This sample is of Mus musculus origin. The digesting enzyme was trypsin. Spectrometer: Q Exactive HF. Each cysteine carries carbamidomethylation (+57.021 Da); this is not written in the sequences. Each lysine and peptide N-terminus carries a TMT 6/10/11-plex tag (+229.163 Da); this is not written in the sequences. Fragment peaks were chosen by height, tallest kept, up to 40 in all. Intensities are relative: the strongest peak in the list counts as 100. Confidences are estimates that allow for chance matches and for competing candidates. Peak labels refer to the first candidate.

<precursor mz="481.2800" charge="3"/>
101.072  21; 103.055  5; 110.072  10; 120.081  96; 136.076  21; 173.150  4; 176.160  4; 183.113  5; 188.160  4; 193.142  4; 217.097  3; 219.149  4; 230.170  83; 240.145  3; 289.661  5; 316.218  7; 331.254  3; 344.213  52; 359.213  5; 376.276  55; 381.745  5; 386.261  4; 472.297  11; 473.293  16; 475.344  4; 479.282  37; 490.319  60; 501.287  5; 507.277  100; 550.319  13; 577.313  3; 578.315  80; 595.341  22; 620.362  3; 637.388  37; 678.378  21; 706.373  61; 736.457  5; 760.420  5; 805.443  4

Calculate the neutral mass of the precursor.
M = (m/z − 1.00728) × 3 = 1440.818 Da.

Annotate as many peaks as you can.
101.072,imm. Q
120.081,imm. F
136.076,imm. Y
230.170,tag ion
316.218,a1
344.213,b1
376.276,y1
473.293,y2-NH3
479.282,a2
490.319,y2
507.277,b2
550.319,a3
578.315,b3
620.362,y3-NH3
637.388,y3
678.378,a4
706.373,b4
736.457,y4
805.443,b5

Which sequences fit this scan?
NYAQVFNK (confidence 99%)

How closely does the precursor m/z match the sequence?
Theoretical m/z 481.2783; mass error +3.5 ppm.

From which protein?
eIF5-mimic protein 1 (Bzw2, Q91VK1), residues 110 to 117.

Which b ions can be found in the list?
b1, b2, b3, b4 and b5.